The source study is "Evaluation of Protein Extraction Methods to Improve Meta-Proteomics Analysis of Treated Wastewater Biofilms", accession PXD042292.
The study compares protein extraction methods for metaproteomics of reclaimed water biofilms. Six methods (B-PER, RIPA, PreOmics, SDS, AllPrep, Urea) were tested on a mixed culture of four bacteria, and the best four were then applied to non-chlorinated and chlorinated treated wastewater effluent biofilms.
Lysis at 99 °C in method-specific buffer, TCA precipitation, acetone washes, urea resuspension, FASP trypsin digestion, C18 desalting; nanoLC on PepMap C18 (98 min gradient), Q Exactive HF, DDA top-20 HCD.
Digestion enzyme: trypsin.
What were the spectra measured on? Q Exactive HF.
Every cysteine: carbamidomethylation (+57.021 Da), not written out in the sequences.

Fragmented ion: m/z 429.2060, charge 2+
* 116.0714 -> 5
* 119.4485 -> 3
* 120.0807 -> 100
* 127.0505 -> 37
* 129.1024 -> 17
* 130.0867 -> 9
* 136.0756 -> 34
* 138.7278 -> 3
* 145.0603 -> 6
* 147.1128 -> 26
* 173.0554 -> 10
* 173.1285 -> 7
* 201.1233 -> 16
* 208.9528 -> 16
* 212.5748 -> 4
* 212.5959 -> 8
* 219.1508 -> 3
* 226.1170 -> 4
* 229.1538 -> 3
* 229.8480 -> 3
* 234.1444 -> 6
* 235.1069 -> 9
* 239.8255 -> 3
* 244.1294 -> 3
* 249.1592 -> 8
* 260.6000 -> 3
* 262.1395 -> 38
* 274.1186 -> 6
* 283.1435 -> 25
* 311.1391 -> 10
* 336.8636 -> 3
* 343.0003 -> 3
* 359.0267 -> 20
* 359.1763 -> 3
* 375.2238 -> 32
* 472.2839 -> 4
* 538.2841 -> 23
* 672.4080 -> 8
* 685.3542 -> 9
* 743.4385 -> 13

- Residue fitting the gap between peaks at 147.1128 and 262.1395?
  Subtraction gives 115.0267, which matches the residue mass of aspartate (D) (115.0269).

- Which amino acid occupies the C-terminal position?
  That is lysine (K).

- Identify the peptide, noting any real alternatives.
  GDFYLDK (almost certain, 99%)

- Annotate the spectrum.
  120.08 Imm-F, 129.10 y(1)-H2O, 130.09 y(1)-NH3, 136.08 Imm-Y, 145.06 a(2), 147.11 y(1), 173.06 b(2), 244.13 y(2)-H2O, 262.14 y(2), 283.14 internal-FY-CO, 311.14 internal-FY, 375.22 y(3), 538.28 y(4), 685.35 y(5)

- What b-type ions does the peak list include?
  b2.

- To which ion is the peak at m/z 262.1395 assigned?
  The peak at m/z 262.1395 is y(2): the last 2 residues (DK), charge 1+.

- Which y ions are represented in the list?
  y1, y2, y3, y4 and y5.

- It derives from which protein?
  Porin (L292_2599, S7Y5B2, Acinetobacter junii), residues 195 to 201.